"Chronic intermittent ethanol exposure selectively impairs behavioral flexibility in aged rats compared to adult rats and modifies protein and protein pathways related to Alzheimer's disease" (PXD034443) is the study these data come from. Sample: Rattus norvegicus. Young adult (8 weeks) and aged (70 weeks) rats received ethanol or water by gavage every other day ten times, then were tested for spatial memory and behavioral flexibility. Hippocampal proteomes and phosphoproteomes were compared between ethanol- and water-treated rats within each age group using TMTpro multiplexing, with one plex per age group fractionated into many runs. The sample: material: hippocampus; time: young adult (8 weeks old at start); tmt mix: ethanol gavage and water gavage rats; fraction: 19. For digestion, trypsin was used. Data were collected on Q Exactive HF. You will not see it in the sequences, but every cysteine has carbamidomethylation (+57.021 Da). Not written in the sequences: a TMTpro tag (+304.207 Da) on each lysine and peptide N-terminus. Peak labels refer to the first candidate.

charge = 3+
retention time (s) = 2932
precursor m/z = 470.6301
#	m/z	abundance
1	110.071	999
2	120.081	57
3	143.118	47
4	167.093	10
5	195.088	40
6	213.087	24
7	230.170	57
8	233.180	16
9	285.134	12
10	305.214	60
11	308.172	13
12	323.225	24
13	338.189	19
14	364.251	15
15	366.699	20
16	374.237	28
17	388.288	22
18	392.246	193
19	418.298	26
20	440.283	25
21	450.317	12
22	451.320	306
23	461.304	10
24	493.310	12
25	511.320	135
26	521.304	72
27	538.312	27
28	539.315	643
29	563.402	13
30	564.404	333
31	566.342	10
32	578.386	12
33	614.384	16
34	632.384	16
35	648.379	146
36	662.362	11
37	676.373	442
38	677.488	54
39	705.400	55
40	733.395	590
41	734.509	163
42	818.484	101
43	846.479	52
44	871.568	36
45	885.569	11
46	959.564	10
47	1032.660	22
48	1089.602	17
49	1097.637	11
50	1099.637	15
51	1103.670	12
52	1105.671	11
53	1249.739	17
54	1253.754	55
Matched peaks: imm. H 110.071, imm. F 120.081, int(HG-CO) 167.093, int(HG) 195.088, int(FH) 285.134, tag ion 305.214, int(HGI) 308.172, a1 364.251, b1 392.246, y1 451.320, a2 511.320, b2-H2O 521.304, b2 539.315, y2 564.404, a3 648.379, b3 676.373, y3 677.488, a4 705.400, b4 733.395, y4 734.509, a5 818.484, b5 846.479, y5 871.568, b6 959.564
Top candidate: SFHGILK (near certain)
Formula: C54[13C]14H110N12[15N]4O15 | Error: -0.2 ppm | Explained intensity: 88% | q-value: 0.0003